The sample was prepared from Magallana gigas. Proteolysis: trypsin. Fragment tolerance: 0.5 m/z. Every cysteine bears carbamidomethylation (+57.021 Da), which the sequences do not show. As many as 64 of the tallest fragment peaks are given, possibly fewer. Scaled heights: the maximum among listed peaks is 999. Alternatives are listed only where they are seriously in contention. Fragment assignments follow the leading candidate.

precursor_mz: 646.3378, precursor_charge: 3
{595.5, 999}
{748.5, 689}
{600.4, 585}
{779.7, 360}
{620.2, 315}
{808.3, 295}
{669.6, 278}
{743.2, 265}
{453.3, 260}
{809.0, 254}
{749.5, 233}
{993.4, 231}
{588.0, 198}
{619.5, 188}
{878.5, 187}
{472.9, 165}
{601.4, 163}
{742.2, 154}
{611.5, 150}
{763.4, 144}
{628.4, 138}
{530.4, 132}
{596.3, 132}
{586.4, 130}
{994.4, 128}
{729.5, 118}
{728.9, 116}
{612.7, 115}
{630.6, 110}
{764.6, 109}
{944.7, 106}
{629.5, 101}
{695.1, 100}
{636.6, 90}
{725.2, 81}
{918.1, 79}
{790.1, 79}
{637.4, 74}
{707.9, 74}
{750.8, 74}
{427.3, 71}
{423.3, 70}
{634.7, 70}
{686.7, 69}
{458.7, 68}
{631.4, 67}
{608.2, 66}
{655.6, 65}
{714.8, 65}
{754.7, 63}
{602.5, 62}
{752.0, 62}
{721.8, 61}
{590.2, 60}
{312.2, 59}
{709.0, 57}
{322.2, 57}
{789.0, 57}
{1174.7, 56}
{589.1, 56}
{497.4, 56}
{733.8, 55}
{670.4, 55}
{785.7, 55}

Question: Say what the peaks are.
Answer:
  322.2 y2
  423.3 b8^2+
  453.3 y3
  472.9 b9^2+
  497.4 y7^2+
  530.4 b10^2+
  586.4 y9-H2O^2+
  588.0 b11^2+
  595.5 y9^2+
  600.4 y4
  601.4 y4 isotope
  669.6 b12^2+
  743.2 b13^2+
  748.5 b7
  749.5 b7 isotope
  763.4 y5
  808.3 b14^2+
  878.5 y6
  944.7 b9
  993.4 y7
  994.4 y7 isotope
  1174.7 b11

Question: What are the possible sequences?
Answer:
* TGLIHLLPVDDYFMFR (firm, 99%)

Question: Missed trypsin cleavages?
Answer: No, none.

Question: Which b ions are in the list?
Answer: b7, b8, b9, b10, b11, b12, b13 and b14.

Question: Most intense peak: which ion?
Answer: The peak at m/z 595.5 is the ion y9^2+, which here means the last 9 residues (PVDDYFMFR), charge 2+.

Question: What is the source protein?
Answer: Uncharacterized protein (A0A8W8IP63), residues 1872 to 1887; number of other genes with the same peptide: 1.